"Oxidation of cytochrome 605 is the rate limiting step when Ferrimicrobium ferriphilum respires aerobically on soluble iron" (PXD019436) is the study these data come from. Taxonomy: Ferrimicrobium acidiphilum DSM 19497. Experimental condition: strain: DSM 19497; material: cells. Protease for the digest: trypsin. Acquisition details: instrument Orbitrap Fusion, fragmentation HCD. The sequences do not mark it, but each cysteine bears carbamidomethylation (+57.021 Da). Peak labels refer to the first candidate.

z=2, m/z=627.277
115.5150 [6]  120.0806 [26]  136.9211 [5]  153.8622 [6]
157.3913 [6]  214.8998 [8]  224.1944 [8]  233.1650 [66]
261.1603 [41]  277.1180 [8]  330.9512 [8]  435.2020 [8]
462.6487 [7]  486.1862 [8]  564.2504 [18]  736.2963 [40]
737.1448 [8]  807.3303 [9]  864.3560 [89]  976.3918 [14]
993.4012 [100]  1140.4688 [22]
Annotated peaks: 435.2020 (y3 +EMR), 564.2504 (y4 +E), 736.2963 (y6 +GD), 807.3303 (y7 +A), 864.3560 (y8 +G), 993.4012 (y9 +E), 1140.4688 (y10 +F), 261.1603 (b2 +LF), 233.1650 (a2), 277.1180 (int(FE)), 120.0806 (Imm-F)
Best match: LFEGAGDEEMR
Match probability: 99%
PTMs: none
Molecular formula: C52H80N14O20S
Monoisotopic mass: 1252.5394 Da
Intensity explained: 84%
Organism: Ferrimicrobium acidiphilum
Termini: one end was not made by the enzyme
Order taken from the database: G6-D7, E9-R11